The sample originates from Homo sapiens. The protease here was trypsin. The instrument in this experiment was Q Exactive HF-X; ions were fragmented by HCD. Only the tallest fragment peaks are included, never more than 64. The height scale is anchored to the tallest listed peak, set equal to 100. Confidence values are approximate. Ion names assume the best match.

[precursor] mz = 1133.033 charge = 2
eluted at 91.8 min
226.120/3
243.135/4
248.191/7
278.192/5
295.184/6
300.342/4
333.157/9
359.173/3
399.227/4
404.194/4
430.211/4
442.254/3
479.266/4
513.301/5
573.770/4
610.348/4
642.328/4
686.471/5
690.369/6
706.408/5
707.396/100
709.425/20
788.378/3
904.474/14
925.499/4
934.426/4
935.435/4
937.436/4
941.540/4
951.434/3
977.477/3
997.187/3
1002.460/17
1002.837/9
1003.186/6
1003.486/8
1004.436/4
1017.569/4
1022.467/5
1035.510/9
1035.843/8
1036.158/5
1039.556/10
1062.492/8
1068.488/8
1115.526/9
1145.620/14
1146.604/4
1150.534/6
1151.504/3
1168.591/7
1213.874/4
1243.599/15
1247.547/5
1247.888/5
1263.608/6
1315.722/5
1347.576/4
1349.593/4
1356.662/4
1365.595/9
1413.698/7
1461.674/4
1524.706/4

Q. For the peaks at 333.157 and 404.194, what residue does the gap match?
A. Gap 71.037: alanine (A), residue mass 71.037.

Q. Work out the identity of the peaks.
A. 295.184 (y_2 +NR[Label:13C(6)]), 442.254 (y_3 +F), 610.348 (y_5 +PA), 707.396 (y_6 +P), 1002.460 (y_9 +GGT[Phospho]), 1115.526 (y_10 +I), 1243.599 (y_12 +GA), 1356.662 (y_13 +I), 1413.698 (y_14 +G), 333.157 (b_3 +FGQ), 404.194 (b_4 +A), 1022.467 (b_10), 1150.534 (b_12 +GA), 1263.608 (b_13 +I), 690.369 (y_6-NH3), 904.474 (y_9-H3PO4), 1017.569 (y_10-H3PO4), 1145.620 (y_12-H3PO4), 1315.722 (y_14-H3PO4), 1004.436 (b_10-H2O), 430.211 (PAFN internal)

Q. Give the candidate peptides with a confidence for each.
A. FGQAATM[Oxidation]EGIGAIGGT[Phospho]PPAFNR[Label:13C(6)] (confidence 0.99)

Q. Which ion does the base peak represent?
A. The annotation at m/z 707.396 is y_6, which stands for the last 6 residues (PPAFNR), charge 1+.

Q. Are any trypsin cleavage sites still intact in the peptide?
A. No missed sites.

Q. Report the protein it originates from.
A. Non-POU domain-containing octamer-binding protein (NONO, Q15233), residues 435 to 456.

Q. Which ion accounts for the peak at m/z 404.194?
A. Ion b_4 is the peak at m/z 404.194: the first 4 residues (FGQA), charge 1+.